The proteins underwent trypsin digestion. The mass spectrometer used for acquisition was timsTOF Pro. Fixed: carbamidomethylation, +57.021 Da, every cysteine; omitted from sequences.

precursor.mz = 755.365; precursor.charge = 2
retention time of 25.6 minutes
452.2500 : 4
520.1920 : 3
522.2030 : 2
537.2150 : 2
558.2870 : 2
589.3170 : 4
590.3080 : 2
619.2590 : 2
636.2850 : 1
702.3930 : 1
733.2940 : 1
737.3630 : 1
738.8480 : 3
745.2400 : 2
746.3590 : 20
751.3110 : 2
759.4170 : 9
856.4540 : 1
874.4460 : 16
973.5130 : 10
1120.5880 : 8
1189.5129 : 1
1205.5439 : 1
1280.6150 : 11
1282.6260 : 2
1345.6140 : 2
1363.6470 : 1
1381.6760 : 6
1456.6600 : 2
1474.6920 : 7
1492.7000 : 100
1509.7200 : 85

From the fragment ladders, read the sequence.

The precursor is at m/z 755.365, its charge is 2+, and its neutral mass is 1508.715 Da.

The y ladder begins at 19.018 (water plus a proton) and is read from the C-terminus:
y 452.2500: +433.2322 = a stretch that the mass alone does not identify
y 589.3170: +137.0670 = H
y 702.3930: +113.0760 = L/I
y 759.4170: +57.0240 = G
y 874.4460: +115.0290 = D
y 973.5130: +99.0670 = V
y 1120.5880: +147.0750 = F
y 1280.6150: +160.0270 = C(+57.02)
y 1381.6760: +101.0610 = T
The gap from the last y ion to the whole peptide (MH+) is 128.05, which corresponds to Q

The b ladder begins at 1.007 (a proton) and is read from the N-terminus:
b 537.2150: +536.2077 = a stretch that the mass alone does not identify
b 636.2850: +99.0700 = V
b 751.3110: +115.0260 = D
b 1205.5439: +454.2329 = a stretch that the mass alone does not identify
From: last b ion; to: whole peptide (MH+ - H2O); difference: 286.17 = a stretch that the mass alone does not identify

From b 1205.5439, y 452.2500 and the neutral mass: 147.06 = F

Sequence with mass gaps: QTCFVDGLHF<gap 286.17>. L is written for L/I.

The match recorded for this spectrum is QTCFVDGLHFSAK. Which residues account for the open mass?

SAK accounts for the 286.17 gap (calc. 286.164).
The peptide's calculated mass is 1508.708 Da.

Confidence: 0.99
Peak identities:
y4: 452.2500
b4-NH3: 520.1920
internal CFVD: 522.2030
b4: 537.2150
y5: 589.3170
b5-NH3: 619.2590
b5: 636.2850
y6: 702.3930
b6-H2O: 733.2940
parent-H2O²⁺: 746.3590
b6: 751.3110
y7: 759.4170
y8: 874.4460
y9: 973.5130
y10: 1120.5880
b10: 1205.5439
y11: 1280.6150
b12-H2O: 1345.6140
y12-H2O: 1363.6470
y12: 1381.6760
parent: 1509.7200